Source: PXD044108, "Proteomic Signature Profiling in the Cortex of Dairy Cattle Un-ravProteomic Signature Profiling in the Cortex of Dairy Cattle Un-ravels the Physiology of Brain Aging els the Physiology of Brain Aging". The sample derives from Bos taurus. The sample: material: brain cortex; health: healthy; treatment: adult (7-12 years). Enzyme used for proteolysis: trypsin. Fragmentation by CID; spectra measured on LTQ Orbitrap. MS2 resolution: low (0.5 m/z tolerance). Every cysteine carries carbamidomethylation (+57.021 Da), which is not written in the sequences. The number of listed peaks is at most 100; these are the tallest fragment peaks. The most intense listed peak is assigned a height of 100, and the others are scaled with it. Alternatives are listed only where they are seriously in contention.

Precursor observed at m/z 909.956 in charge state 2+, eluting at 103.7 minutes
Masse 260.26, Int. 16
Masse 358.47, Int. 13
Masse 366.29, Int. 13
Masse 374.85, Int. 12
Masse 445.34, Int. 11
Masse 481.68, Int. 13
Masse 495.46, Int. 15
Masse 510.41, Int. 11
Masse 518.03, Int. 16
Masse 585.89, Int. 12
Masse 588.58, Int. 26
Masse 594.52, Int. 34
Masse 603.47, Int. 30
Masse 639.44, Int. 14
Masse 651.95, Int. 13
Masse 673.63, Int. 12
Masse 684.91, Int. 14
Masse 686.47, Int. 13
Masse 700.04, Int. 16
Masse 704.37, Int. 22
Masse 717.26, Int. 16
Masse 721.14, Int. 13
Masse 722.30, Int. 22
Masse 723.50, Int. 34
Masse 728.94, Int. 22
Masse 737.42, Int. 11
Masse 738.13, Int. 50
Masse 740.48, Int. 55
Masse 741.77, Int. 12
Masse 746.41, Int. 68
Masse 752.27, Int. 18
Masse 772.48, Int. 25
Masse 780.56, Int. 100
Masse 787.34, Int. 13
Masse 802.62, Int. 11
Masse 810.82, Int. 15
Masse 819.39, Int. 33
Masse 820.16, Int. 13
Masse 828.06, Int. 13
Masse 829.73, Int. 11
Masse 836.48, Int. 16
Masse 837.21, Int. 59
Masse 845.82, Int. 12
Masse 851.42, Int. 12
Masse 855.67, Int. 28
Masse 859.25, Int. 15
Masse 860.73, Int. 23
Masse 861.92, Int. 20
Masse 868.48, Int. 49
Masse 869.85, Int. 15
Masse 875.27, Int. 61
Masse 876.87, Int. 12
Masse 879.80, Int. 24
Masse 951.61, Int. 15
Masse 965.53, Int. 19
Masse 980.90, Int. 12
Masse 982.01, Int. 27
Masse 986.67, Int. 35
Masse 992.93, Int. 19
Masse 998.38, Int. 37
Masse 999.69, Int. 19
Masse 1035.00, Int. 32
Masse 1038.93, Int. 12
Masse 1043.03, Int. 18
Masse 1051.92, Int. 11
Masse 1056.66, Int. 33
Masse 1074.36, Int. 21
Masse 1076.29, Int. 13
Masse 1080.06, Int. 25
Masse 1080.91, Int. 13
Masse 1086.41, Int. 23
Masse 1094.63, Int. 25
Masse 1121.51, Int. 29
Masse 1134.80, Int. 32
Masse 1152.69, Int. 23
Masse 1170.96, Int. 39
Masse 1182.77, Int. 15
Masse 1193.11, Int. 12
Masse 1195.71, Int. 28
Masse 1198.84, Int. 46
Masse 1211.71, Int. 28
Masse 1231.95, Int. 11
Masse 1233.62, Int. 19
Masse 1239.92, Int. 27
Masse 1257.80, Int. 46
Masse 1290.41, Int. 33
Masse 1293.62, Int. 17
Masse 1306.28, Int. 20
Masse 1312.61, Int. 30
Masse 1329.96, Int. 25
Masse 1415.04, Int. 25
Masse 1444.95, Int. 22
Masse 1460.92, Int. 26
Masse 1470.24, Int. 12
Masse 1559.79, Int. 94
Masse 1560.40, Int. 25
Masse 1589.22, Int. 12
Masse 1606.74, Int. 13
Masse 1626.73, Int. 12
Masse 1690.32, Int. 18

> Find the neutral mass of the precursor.
The calculation (m/z − 1.00728) × 2 returns 1817.897 Da.

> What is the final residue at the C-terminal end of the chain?
K = lysine.

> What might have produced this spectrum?
VLDSFSNGMKHLDDLK (0.99)

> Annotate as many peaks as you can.
y2 260.26, y10++ 585.89, y5 603.47, y6 740.48, b7-NH3 or y13++ 746.41, b14++ 780.56, b15++ 837.21, y15++ 860.73, y7 868.48, b9 951.61, y8 999.69, y9 1056.66, y10-H2O 1152.69, y11 1257.80, b14 1559.79, y14 1606.74

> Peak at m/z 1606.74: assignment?
The peak at m/z 1606.74 is y14: the last 14 residues (DSFSNGMKHLDDLK), charge 1+.

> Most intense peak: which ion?
m/z 780.56, ion b14++, the first 14 residues (VLDSFSNGMKHLDD), charge 2+.